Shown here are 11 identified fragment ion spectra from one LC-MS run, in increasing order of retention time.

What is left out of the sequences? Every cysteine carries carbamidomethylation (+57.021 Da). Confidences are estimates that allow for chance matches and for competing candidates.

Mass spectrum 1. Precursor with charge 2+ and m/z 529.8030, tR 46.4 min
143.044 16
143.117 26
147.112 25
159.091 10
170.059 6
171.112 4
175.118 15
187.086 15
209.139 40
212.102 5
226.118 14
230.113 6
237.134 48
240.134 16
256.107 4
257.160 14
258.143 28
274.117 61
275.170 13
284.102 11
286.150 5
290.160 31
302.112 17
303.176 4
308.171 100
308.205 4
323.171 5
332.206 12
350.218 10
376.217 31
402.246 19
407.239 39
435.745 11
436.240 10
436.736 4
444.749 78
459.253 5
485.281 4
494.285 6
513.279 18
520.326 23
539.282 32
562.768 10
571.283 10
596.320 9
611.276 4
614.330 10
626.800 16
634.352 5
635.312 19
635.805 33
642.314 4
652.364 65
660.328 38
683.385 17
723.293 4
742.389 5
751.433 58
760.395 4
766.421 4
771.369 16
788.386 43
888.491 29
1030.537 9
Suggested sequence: AVHVLYTQK - confident
Molecular formula: C49H79N13O13; Precursor error: -0.5 ppm; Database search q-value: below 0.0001; From protein: Swiss Army Knife 2H phosphoesterase domain-containing protein (B9G79_08870, A0A1Z3N891); Location: 152-160; Measured neutral mass: 1057.591 Da; Stretches of unproven order: none
Matched peaks:
y1	147.112
y2	275.170
y3	376.217
y4	539.282
y5	652.364
y6	751.433
y7	888.491
y7++	444.749
y8++	494.285
b2	171.112
b3	308.171
b4	407.239
b5	520.326
b6	683.385
y2-H2O	257.160
y2-NH3	258.143
y5-H2O	634.352
y7-H2O++	435.745
y7-NH3++	436.240
y8-H2O++	485.281
b3-H2O	290.160
b7-H2O	766.421
a2	143.117
internal VH-CO	209.139
internal TQ-H2O	212.102
internal TQ	230.113
internal VH	237.134
internal HVL	350.218
internal HVLY	513.279

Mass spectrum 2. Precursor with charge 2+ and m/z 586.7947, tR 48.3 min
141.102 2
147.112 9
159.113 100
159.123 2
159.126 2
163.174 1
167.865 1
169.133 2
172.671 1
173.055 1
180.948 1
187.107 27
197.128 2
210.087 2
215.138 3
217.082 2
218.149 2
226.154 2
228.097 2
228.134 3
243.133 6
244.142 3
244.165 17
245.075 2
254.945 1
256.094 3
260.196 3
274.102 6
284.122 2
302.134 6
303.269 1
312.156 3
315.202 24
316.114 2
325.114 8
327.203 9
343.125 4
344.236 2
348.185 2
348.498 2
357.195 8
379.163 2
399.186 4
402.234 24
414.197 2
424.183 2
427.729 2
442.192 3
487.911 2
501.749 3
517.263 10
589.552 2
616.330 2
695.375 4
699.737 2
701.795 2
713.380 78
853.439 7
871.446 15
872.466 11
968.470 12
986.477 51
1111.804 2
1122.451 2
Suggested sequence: SVDGTPVDSPAK - confident
Molecular formula: C49H81N13O20; Precursor error: +2.4 ppm; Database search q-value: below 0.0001; Measured neutral mass: 1171.575 Da; Stretches of unproven order: S1-V2, G4-T5
Matched peaks:
y1	147.112
y2	218.149
y3	315.202
y4	402.234
y5	517.263
y6	616.330
y7	713.380
y7++	357.195
y9	871.446
y10	986.477
b2	187.107
b3	302.134
y7-H2O	695.375
y9-H2O	853.439
y10-H2O	968.470
b3-H2O	284.122
b5-H2O	442.192
a2	159.113
internal PV-CO	169.133
internal DG	173.055
internal PV	197.128
internal DGT-H2O	256.094
internal DGT	274.102
internal PVD	312.156
internal PVDS	399.186

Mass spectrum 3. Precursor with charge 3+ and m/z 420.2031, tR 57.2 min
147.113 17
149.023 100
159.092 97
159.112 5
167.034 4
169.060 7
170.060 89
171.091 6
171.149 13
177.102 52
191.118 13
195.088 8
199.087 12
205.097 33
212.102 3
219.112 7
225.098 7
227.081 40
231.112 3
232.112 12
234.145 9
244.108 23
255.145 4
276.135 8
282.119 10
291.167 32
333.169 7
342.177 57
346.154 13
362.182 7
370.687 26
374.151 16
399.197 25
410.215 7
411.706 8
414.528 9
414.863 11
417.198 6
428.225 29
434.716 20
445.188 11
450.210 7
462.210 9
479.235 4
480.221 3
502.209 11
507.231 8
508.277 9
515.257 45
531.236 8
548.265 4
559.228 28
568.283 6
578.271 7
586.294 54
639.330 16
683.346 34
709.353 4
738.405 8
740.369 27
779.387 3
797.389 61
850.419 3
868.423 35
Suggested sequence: WGFAGGPASHGSK - confident
Molecular formula: C57H79N17O16; Precursor error: -1.3 ppm; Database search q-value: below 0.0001; From protein: Large ribosomal subunit protein uL3 (rplC, Q6MJ15); Location: 140-152; Measured neutral mass: 1257.587 Da; Stretches of unproven order: W1-G2
Matched peaks:
y1	147.113
y2	234.145
y3	291.167
y4	428.225
y5	515.257
y6	586.294
y7	683.346
y7++	342.177
y8	740.369
y8++	370.687
y9	797.389
y9++	399.197
y10	868.423
y10++	434.716
b2	244.108
b4	462.210
y4-H2O	410.215
y6-H2O	568.283
y7-H2O++	333.169
y10-H2O	850.419
parent-NH3+++	414.528
internal GF-CO	177.102
internal FA-CO	191.118
internal HG	195.088
internal GF	205.097
internal GGP	212.102
internal FA	219.112
internal SH	225.098
internal GFA	276.135
internal SHG	282.119
internal PASHG	450.210
imm. W	159.092
parent-NH3+++ M+1	414.863

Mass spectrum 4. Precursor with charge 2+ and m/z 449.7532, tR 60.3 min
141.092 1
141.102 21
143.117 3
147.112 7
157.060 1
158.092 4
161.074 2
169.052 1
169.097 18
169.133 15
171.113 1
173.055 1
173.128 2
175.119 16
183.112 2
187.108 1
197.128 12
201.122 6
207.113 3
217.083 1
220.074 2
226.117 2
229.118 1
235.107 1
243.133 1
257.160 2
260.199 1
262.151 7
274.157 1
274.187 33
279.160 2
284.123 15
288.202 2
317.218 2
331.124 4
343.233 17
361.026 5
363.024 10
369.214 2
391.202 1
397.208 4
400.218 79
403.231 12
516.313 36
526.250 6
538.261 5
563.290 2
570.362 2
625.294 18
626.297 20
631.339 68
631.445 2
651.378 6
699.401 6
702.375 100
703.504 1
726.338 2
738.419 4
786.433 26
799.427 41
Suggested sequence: VPADIEVR - confident
Molecular formula: C39H67N11O13; Precursor error: -0.1 ppm; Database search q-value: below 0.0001; From protein: Guanylate kinase (gmk, P60549); Location: 139-146; Measured neutral mass: 897.492 Da; Stretches of unproven order: none
Matched peaks:
y1	175.119
y2	274.187
y3	403.231
y4	516.313
y5	631.339
y6	702.375
y7	799.427
y7++	400.218
b2	197.128
y1-NH3	158.092
y2-NH3	257.160
a2	169.133
internal PA-CO	141.102
internal PA	169.097
internal DI-CO	201.122
internal DI	229.118
internal IE	243.133
internal PAD	284.123
internal PADI	397.208
internal PADIE	526.250

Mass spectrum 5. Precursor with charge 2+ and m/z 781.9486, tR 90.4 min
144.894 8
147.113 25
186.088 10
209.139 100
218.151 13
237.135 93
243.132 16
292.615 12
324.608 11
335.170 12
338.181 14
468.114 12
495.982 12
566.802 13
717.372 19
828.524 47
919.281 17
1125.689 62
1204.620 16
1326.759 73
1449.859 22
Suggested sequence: HVSNPLSPVSSVLVK - probable
Molecular formula: C70H119N19O21; Precursor error: -0.1 ppm; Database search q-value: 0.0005; From protein: EF-hand domain-containing protein (B9G79_05675, A0A1Z3N6J7); Location: 71-85; Measured neutral mass: 1561.883 Da; Stretches of unproven order: H1-V2, S3-N4, P5-S7, P8-V12, L13-V14
Matched peaks:
y1	147.113
y8	828.524
y11	1125.689
y13	1326.759
b2	237.135
b12	1204.620
b7-H2O	717.372
a2	209.139

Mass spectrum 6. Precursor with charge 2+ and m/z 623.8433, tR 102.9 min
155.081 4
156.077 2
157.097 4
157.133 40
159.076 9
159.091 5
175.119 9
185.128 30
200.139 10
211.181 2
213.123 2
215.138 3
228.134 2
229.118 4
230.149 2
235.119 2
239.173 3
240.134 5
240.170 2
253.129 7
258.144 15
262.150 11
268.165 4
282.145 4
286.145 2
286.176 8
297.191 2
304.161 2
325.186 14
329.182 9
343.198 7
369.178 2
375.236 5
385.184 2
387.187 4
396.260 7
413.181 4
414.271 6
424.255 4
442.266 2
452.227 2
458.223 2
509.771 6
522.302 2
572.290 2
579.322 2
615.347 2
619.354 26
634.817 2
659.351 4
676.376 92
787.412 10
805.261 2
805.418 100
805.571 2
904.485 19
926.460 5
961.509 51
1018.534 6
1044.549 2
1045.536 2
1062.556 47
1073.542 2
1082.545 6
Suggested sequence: ALTGVEGPFLSR - confident
Molecular formula: C56H91N15O17; Precursor error: +0.2 ppm; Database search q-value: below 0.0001; From protein: Tol-Pal system protein TolB (tolB, Q6MRB2); Location: 172-183; Measured neutral mass: 1245.672 Da; Stretches of unproven order: A1-L2
Matched peaks:
y1	175.119
y2	262.150
y3	375.236
y4	522.302
y5	619.354
y6	676.376
y7	805.418
y8	904.485
y9	961.509
y10	1062.556
b2	185.128
b3	286.176
b4	343.198
b5	442.266
y6-NH3	659.351
y7-H2O	787.412
y10-H2O	1044.549
y10-NH3	1045.536
y11-H2O++	579.322
b3-H2O	268.165
b4-H2O	325.186
b5-H2O	424.255
a2	157.133
a5	414.271
internal GP	155.081
internal GV	157.097
internal TG	159.076
internal LT	215.138
internal VE	229.118
internal TGV-H2O	240.134
internal TGV	258.144
internal TGVE	387.187

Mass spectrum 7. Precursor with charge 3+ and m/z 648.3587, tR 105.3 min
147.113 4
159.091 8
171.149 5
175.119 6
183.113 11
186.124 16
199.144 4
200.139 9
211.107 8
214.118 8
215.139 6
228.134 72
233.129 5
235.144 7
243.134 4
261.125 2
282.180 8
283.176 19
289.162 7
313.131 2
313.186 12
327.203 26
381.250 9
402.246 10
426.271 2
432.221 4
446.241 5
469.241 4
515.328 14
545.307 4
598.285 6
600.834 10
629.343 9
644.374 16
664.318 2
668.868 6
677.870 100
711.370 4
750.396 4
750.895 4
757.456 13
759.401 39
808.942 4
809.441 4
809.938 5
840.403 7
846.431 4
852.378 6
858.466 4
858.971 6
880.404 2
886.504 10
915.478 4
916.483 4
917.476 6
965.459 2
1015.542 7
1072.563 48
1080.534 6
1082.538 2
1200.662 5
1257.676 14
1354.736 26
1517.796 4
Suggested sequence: INVVYPGKGEELEILNR - confident
Molecular formula: C87H143N23O27; Precursor error: +1.0 ppm; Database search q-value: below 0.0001; Measured neutral mass: 1942.054 Da; Stretches of unproven order: I1-N2
Matched peaks:
y1	175.119
y2	289.162
y3	402.246
y4	515.328
y5	644.374
y6	757.456
y7	886.504
y8	1015.542
y9	1072.563
y10	1200.662
y10++	600.834
y11	1257.676
y11++	629.343
y12	1354.736
y12++	677.870
y13	1517.796
y13++	759.401
y14++	808.942
y15++	858.466
b2	228.134
b3	327.203
b4	426.271
y12-H2O++	668.868
y13-H2O++	750.396
y13-NH3++	750.895
b2-NH3	211.107
a2	200.139
internal VV-CO	171.149
internal GK	186.124
internal VV	199.144
internal NV	214.118
internal EL-CO	215.139
internal YP-CO	233.129
internal EL	243.134
internal YP	261.125
internal PGK	283.176
internal NVV	313.186
internal YPGK	446.241
internal PGKGE	469.241
internal PGKGEE	598.285
y14++ M+1	809.441
y14++ M+2	809.938
y15++ M+1	858.971

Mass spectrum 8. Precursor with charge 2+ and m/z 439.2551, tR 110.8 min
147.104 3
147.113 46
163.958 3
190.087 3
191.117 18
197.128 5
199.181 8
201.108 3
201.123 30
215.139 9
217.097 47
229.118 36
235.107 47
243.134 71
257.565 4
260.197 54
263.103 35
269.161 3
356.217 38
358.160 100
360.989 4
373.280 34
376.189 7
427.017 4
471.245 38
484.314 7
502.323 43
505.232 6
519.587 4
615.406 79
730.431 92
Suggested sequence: FDIEIIK - confident
Molecular formula: C42H68N8O12; Precursor error: -0.0 ppm; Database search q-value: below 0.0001; From protein: FHA domain-containing protein (B9G79_15960, A0A1Z3NBY9); Location: 13-19; Measured neutral mass: 876.496 Da; Stretches of unproven order: none
Matched peaks:
y1	147.113
y2	260.197
y3	373.280
y4	502.323
y5	615.406
y6	730.431
b2	263.103
b3	376.189
b4	505.232
y4-H2O	484.314
a2	235.107
internal DI-CO	201.123
internal IE-CO	215.139
internal DI	229.118
internal IE	243.134
internal IEI	356.217
internal DIE	358.160
internal DIEI	471.245

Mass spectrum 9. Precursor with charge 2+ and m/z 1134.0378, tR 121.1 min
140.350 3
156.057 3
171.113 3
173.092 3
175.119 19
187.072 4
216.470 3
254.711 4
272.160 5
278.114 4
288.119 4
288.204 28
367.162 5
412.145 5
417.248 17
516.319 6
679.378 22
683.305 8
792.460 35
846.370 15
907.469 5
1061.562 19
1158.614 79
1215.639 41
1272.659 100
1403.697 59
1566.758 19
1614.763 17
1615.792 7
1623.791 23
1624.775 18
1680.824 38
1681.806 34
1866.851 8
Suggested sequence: VATEGEGGYMGGPPGDLYVEIR - confident
Molecular formula: C99H151N25O34S; Precursor error: +1.5 ppm; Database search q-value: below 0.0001; From protein: Chaperone protein DnaJ (dnaJ, Q6MNG0); Location: 236-257; Measured neutral mass: 2266.061 Da; Stretches of unproven order: V1-A2, G5-E6, P14-D16
Matched peaks:
y1	175.119
y2	288.204
y3	417.248
y4	516.319
y5	679.378
y6	792.460
y9	1061.562
y10	1158.614
y11	1215.639
y12	1272.659
y13	1403.697
y14	1566.758
y15	1623.791
y16	1680.824
y18	1866.851
b2	171.113
b3	272.160
b8-H2O	683.305
b9-H2O	846.370
internal AT	173.092
internal EG	187.072
internal GGY	278.114
internal TEG	288.119
internal PPGD	367.162

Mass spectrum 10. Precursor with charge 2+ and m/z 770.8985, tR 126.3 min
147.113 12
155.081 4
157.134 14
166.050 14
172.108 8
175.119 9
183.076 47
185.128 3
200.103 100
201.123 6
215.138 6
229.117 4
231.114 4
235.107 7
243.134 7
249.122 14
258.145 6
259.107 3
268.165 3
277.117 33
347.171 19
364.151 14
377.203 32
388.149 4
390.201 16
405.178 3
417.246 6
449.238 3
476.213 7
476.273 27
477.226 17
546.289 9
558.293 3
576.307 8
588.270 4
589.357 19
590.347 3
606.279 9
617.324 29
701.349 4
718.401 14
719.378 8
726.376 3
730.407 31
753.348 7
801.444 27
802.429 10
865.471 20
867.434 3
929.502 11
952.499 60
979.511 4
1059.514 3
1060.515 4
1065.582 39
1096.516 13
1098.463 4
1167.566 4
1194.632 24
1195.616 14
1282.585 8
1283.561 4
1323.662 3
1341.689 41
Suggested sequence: AQFELSFEIVTEK - confident
Molecular formula: C71H109N15O23; Precursor error: +0.2 ppm; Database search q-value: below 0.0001; From protein: R3H domain-containing protein (B9G79_00170, A0A1Z3N3Q2); Location: 34-46; Measured neutral mass: 1539.782 Da; Stretches of unproven order: A1-Q2, T11-E12
Matched peaks:
y1	147.113
y3	377.203
y4	476.273
y5	589.357
y6	718.401
y7	865.471
y8	952.499
y9	1065.582
y10	1194.632
y11	1341.689
b2	200.103
b3	347.171
b4	476.213
y2-H2O	258.145
y12-H2O++	726.376
b2-NH3	183.076
a2	172.108
internal LS	201.123
internal EL-CO	215.138
internal SF	235.107
internal EL	243.134
internal FE-CO	249.122
internal FE-H2O	259.107
internal FE	277.117
internal SFE	364.151
internal FEL	390.201
internal QFE	405.178

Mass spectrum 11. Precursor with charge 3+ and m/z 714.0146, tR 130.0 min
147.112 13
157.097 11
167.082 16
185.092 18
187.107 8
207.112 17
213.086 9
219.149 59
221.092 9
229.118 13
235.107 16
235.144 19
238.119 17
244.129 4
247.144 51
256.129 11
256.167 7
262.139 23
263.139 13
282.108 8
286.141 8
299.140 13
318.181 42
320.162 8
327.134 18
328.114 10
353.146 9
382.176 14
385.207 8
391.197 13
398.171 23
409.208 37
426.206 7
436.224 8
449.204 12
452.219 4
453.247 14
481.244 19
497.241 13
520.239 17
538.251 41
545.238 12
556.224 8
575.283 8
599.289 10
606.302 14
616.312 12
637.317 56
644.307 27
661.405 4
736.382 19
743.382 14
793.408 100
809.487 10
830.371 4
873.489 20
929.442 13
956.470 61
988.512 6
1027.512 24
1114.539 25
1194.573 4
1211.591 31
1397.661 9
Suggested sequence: VFAYYVADPSAYGVVEFDK - confident
Molecular formula: C103H142N20O30; Precursor error: +0.9 ppm; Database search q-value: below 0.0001; From protein: Glucose-1-phosphate thymidylyltransferase (B9G79_09735, A0A1Z3N8S6); Location: 136-154; Measured neutral mass: 2139.022 Da; Stretches of unproven order: V1-F2, A7-D8
Matched peaks:
y1	147.112
y2	262.139
y3	409.208
y4	538.251
y5	637.317
y6	736.382
y7	793.408
y8	956.470
y9	1027.512
y10	1114.539
y11	1211.591
y11++	606.302
y13	1397.661
b2	247.144
b3	318.181
b4	481.244
b5	644.307
b6	743.382
b8	929.442
y2-H2O	244.129
y3-H2O	391.197
y4-H2O	520.239
y11-NH3	1194.573
a2	219.149
a4	453.247
a5	616.312
internal GV	157.097
internal PS-H2O	167.082
internal PS	185.092
internal AY-CO	207.112
internal DP	213.086
internal YG	221.092
internal VE	229.118
internal AY	235.107
internal YV-CO	235.144
internal PSA-H2O	238.119
internal PSA	256.129
internal GVV	256.167
internal YV	263.139
internal VAD	286.141
internal YY-CO	299.140
internal YGV	320.162
internal YY	327.134
internal FAY	382.176
internal GVVE	385.207
internal AYY	398.171
internal YVAD	449.204
internal AYYV	497.241
internal FAYY	545.238
internal PSAYGV	575.283

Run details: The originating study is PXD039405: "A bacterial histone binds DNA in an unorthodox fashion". Recorded for this sample: organism: Bdellovibrio bacteriovorus; material: cells; extract: whole cell extract; method: Q Exactive, HCD, 120 min gradient. Protein cleavage by trypsin. Fragmentation | HCD.